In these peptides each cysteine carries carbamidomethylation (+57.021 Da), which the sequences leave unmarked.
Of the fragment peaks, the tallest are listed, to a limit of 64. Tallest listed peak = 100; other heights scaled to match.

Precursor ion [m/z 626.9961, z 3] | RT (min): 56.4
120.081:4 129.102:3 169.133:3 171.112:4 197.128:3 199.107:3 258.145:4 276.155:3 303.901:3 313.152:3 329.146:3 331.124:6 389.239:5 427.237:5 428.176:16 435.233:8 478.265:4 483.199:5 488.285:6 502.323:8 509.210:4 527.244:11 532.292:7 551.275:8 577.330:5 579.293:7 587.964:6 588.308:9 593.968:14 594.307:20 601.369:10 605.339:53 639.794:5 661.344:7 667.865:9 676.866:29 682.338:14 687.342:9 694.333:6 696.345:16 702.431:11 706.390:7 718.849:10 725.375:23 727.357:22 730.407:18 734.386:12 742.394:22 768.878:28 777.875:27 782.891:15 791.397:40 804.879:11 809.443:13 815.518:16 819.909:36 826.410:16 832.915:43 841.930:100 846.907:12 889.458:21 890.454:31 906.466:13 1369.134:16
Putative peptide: VPTNDVSVVDLTVLLEK and a calcium ion in place of two protons (+37.947 Da), position not fixed by the fragments, probability 0.90
Fragment assignments:
841.93 y15++
832.92 y15-H2O++
791.40 y14++
890.45 y16++
676.87 y12++
725.38 y13-H2O++
594.31 y16+++ isotope
428.18 int. PTND
815.52 y7+
782.89 y14-NH3++
593.97 y16+++
734.39 y13++
702.43 y6+
527.24 b5+
667.87 y12-H2O++
502.32 y4+
331.12 int. TND
389.24 y3+
258.15 y2-H2O+
171.11 int. PT-CO
169.13 a2+
129.10 y1-H2O+
276.16 y2+
313.15 int. PTN
199.11 int. PT
197.13 b2+
329.15 int. NDV

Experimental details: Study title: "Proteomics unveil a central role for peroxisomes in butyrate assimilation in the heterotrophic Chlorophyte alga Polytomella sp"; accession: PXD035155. Sample origin: Polytomella sp. SAG 198.80. Sample conditions: strain: SAG 198.80; material: cells; medium: HBP medium with butyrate (1 gC/L); time: exponential growth phase. The proteins had been digested by trypsin. The instrument used was Q Exactive HF.